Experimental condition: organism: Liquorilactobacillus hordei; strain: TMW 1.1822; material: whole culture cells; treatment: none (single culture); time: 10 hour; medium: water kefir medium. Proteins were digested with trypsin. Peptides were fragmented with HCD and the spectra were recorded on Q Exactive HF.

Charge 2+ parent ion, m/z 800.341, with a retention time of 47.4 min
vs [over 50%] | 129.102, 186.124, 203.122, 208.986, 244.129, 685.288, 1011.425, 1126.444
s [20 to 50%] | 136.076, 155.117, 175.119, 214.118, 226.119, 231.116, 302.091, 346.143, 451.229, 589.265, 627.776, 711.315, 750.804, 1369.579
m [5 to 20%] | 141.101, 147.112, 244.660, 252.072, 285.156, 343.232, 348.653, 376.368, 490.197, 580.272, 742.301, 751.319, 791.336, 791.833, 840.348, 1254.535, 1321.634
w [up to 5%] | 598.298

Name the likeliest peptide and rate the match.
VMDKDGNEMEFER
Match confidence: firm

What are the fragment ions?
y9 (1126.444) | y8 (1011.425) | a2 (203.122) | y11 2+ (685.288) | internal-DK (244.129) | y10 2+ (627.776) | y11 (1369.579) | y12 2+ (750.804) | b5 (589.265) | y1 (175.119) | y5 (711.315) | b3 (346.143) | b2 (231.116) | y3 (451.229) | precursor-NH3 2+ (791.833) | y4 (580.272) | y10 (1254.535) | y6 (840.348) | precursor-H2O 2+ (791.336) | internal-MDKD (490.197) | y12-NH3 2+ (742.301)

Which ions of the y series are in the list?
y1, y3, y4, y5, y6, y8, y9, y10, y11 and y12.